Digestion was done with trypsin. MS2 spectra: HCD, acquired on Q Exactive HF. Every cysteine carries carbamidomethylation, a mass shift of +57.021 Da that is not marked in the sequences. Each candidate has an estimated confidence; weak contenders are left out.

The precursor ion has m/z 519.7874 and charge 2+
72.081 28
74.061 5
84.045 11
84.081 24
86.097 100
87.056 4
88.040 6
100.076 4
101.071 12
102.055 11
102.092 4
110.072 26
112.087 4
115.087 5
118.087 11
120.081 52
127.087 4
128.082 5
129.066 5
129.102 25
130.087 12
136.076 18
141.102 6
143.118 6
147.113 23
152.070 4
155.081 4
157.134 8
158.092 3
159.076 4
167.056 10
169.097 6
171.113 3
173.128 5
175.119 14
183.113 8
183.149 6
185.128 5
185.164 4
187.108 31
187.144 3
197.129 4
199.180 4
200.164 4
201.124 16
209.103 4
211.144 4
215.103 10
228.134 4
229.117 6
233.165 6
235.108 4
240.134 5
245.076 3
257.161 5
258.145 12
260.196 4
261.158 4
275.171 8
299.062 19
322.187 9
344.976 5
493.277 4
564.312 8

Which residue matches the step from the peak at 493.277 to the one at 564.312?
Delta = 71.035; match: alanine (A) (residue mass 71.037).

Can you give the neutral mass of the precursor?
Neutral mass = 2 × (m/z − 1.00728) = 1037.560 Da.

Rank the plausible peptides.
DVFLAAFQK - high

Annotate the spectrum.
72.081 is imm V | 84.045 is imm Q-NH3 | 84.081 is imm K-NH3 | 86.097 is imm L/I | 88.040 is a1 | 101.071 is imm Q | 120.081 is imm F | 129.102 is y1-H2O | 130.087 is y1-NH3 | 147.113 is y1 | 157.134 is internal-LA-CO | 185.128 is internal-LA | 187.108 is a2 | 215.103 is b2 | 233.165 is internal-FL-CO | 257.161 is y2-H2O | 258.145 is y2-NH3 | 261.158 is internal-FL | 275.171 is y2 | 493.277 is y4 | 564.312 is y5

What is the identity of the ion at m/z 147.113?
The ion observed at m/z 147.113 is y1. It represents the last residue (K), charge 1+.

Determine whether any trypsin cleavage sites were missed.
It has none.

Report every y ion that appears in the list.
y1, y2, y4 and y5.

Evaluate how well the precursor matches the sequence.
Theoretical m/z 519.7846; mass error +5.4 ppm.